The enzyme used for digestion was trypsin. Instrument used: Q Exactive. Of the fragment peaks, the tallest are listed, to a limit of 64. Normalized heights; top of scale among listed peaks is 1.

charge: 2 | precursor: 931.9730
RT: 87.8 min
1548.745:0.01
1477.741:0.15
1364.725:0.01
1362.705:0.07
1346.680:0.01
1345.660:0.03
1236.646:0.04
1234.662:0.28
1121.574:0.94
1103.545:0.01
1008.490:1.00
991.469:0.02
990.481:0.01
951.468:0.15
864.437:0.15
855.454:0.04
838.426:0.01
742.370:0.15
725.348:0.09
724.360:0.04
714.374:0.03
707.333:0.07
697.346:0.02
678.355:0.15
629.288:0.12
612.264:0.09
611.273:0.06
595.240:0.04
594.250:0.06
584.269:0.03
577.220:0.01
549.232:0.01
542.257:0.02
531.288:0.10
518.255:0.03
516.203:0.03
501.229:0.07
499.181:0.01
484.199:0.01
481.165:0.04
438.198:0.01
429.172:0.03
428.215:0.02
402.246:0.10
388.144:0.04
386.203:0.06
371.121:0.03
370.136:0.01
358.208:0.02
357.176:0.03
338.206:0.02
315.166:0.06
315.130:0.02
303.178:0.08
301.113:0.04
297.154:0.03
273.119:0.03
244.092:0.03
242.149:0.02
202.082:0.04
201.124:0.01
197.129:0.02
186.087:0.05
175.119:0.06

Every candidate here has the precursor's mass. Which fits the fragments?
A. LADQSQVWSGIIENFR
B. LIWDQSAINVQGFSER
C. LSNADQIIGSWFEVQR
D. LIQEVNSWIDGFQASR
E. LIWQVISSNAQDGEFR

C

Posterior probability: 0.99
Labelled peaks:
m/z 175.119: y(1)
m/z 186.087: int. NA
m/z 201.124: b(2)
m/z 202.082: int. SN
m/z 242.149: int. QI
m/z 244.092: int. DQ
m/z 273.119: int. SNA
m/z 297.154: b(3)-H2O
m/z 301.113: int. NAD
m/z 303.178: y(2)
m/z 315.130: int. ADQ
m/z 315.166: b(3)
m/z 357.176: int. DQI
m/z 358.208: a(4)
m/z 386.203: b(4)
m/z 388.144: int. SNAD
m/z 402.246: y(3)
m/z 428.215: int. ADQI
m/z 429.172: int. NADQ
m/z 484.199: b(5)-NH3
m/z 501.229: b(5)
m/z 531.288: y(4)
m/z 611.273: b(6)-H2O
m/z 612.264: b(6)-NH3
m/z 629.288: b(6)
m/z 678.355: y(5)
m/z 714.374: a(7)
m/z 724.360: b(7)-H2O
m/z 725.348: b(7)-NH3
m/z 742.370: b(7)
m/z 838.426: b(8)-NH3
m/z 855.454: b(8)
m/z 864.437: y(6)
m/z 951.468: y(7)
m/z 990.481: y(8)-H2O
m/z 991.469: y(8)-NH3
m/z 1008.490: y(8)
m/z 1121.574: y(9)
m/z 1234.662: y(10)
m/z 1362.705: y(11)
m/z 1477.741: y(12)